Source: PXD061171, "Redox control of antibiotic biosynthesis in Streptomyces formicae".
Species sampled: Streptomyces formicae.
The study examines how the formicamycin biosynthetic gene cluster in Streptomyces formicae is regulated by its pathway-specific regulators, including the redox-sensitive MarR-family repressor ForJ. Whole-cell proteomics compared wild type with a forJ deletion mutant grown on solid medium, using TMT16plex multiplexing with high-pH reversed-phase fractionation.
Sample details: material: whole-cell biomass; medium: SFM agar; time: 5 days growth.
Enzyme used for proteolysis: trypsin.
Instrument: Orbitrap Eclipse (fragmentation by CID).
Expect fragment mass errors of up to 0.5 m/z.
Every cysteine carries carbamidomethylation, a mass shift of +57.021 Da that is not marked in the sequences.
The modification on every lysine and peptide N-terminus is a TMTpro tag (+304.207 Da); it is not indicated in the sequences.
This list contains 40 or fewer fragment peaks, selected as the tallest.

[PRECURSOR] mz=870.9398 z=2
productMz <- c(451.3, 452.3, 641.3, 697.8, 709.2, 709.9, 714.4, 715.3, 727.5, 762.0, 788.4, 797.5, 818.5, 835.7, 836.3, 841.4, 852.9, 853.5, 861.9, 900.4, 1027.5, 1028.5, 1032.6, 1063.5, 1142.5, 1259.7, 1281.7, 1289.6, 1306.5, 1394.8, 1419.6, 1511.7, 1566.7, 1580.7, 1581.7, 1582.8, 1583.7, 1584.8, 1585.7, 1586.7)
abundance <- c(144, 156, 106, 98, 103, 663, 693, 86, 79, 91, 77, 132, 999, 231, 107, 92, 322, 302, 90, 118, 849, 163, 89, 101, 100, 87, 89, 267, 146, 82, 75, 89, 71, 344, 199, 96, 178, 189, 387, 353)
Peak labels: 841.4 y6; 1027.5 y7 +W; 1142.5 y8 +D; 1289.6 y9 +F; 452.3 b1 +F; 714.4 b3 +FD; 900.4 b4 +W; 1063.5 b5 +Y; 1306.5 b7 +NE; 1419.6 b8 +L; 1566.7 b9 +F; 861.9 prec-18^2; 715.3 b3 M+1; 1028.5 y7 M+1
Likeliest peptide: FFDWYNELFR (confidence 99%)
Calculated mass: 1739.8632 Da | Mass error: +1.0 ppm | Cleavages seen: 8 of 9 | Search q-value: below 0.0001 | Measured neutral mass: 1739.865 Da | Order not fixed by the main ion series: N6-E7